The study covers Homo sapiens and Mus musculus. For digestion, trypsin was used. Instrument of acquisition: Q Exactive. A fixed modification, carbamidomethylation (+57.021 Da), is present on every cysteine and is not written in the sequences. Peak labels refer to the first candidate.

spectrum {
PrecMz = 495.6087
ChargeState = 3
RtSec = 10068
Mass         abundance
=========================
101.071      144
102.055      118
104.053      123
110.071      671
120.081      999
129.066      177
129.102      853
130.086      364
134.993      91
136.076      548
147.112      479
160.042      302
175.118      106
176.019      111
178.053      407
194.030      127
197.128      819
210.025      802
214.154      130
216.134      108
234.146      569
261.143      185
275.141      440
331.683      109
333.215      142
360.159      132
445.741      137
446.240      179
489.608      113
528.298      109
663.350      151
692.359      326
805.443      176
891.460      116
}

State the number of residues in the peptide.
It has 13 residues.

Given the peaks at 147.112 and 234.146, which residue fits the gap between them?
Peak-to-peak difference 87.034; matches serine (S), residue mass 87.032.

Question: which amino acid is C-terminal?
Lysine [K].

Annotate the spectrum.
{"a1": 101.07, "imm(M)": 104.05, "imm(H)": 110.07, "y1-H2O": 129.10, "y1-NH3": 130.09, "y1": 147.11, "a2": 214.15, "y2-H2O": 216.13, "y2": 234.15, "b5-H2O(2+)": 275.14, "b6-H2O(2+)": 331.68, "y3": 333.22, "int(LDM)": 360.16, "b8-H2O(2+)": 445.74, "b8-NH3(2+)": 446.24, "p-H2O(3+)": 489.61, "y9(2+)": 528.30, "b6-NH3": 663.35, "y6": 692.36, "y7": 805.44, "b8-NH3": 891.46}

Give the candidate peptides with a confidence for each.
1. QITSHLLDMLVSK (almost certain)

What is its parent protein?
Protein unc-45 homolog B (UNC45B, Q8IWX7, Homo sapiens), residues 277 to 289 (not unique: other genes encoding it, 1).

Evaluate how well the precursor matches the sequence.
The error is -1.7 ppm, given a calculated m/z of 495.6096.

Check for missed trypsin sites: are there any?
Count: 0.